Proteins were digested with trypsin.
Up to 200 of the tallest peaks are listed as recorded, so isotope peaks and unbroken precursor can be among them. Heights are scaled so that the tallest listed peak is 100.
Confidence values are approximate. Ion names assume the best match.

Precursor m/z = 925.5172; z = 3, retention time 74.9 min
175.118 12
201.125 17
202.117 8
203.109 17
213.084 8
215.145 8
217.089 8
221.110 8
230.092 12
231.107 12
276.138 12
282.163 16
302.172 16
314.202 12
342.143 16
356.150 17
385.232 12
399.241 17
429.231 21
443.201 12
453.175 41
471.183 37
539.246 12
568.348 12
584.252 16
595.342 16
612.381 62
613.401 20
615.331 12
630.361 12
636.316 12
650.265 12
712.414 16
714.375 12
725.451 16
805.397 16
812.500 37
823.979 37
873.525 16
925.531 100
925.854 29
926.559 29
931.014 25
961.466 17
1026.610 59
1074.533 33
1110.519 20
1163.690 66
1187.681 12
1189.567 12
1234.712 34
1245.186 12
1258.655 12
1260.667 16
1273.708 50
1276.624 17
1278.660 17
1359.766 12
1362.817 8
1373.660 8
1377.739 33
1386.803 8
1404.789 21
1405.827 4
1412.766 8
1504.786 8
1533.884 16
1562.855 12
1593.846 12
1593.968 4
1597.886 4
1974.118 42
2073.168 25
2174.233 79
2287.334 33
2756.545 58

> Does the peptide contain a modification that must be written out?
No modifications to list.

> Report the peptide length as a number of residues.
26 amino acid residues.

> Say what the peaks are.
175.12: y1 +R, 612.38: y5, 725.45: y6 +L, 812.50: y7 +S, 1026.61: y9 +TI, 1163.69: y10 +H, 1234.71: y11 +A, 1533.88: y14 +EGL, 823.98: y15(2+) +L, 873.53: y16(2+) +V, 931.01: y17(2+) +D, 1974.12: y18 +L, 2073.17: y19 +V, 2174.23: y20 +T, 2287.33: y21 +L, 1187.68: y22(2+) +S, 595.34: y5-NH3, 1386.80: y13-H2O, 213.08: b2-NH3, 471.18: b5-NH3, 1593.85: b16-H2O, 202.12: a2, 302.17: internal-SLT, 429.23: internal-TVLD

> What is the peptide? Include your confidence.
QTGNSLTVLDVLEGLAHTISLPINLR [very strong]

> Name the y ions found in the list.
y1, y5, y6, y7, y9, y10, y11, y14, y15, y16, y17, y18, y19, y20, y21 and y22.